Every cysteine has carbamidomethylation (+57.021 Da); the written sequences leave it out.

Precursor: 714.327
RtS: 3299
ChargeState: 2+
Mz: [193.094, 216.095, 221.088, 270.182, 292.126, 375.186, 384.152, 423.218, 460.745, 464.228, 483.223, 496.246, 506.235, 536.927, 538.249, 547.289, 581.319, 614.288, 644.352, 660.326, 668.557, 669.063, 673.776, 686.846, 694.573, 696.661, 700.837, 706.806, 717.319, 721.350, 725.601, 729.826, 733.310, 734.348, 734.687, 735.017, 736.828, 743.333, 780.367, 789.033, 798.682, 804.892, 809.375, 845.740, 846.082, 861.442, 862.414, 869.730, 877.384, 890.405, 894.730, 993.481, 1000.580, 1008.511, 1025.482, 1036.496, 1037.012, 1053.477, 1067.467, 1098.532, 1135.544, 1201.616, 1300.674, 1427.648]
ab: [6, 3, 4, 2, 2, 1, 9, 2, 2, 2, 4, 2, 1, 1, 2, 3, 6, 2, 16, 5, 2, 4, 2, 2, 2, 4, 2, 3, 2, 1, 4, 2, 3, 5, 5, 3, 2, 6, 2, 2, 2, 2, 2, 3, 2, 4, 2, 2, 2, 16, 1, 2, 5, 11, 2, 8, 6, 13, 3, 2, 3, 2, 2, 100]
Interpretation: VRNEDEFYQDL
Assignment confidence: 65%
Runners-up: none
Measured neutral mass: 1426.639 Da
Labelled peaks: 375.186 = y3; 538.249 = y4; 614.288 = b5; 743.333 = b6; 890.405 = b7; 1053.477 = b8; 1427.648 = precursor

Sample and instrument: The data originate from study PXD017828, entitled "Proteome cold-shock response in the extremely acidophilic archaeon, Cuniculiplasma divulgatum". Species of origin: Cuniculiplasma divulgatum. Recorded for this sample: strain: S5 (JCM 30642T); material: cells; medium: modified DSMZ medium 88. Peptides were generated by digestion with trypsin.